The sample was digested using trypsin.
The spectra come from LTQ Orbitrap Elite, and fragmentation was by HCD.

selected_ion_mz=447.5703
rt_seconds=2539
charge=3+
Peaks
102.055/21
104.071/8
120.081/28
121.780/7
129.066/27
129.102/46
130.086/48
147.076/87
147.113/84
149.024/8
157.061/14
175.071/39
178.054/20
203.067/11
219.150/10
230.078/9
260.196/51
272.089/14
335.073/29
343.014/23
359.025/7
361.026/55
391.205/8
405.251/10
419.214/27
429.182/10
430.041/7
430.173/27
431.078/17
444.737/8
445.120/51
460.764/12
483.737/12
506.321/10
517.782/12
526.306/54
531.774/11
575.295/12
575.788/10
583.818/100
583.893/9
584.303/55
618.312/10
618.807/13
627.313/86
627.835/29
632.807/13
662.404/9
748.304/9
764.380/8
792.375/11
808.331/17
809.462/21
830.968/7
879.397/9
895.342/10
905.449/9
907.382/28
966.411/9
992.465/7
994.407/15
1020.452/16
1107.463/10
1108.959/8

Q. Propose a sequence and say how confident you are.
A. {"SSDNQFRFVLK": "99%"}

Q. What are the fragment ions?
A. 120.081 immonium F; 129.102 y1-18; 130.086 y1-17; 147.076 a2; 147.113 y1; 157.061 b2-18; 175.071 b2; 203.067 internal SD; 230.078 internal DN; 260.196 y2; 272.089 b3-18; 405.251 y6(2+); 526.306 y8(2+); 583.818 y9(2+)

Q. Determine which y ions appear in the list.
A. y1, y2, y6, y8 and y9.

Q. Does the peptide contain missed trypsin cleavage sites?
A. 1 missed: after R7.

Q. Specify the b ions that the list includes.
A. b2.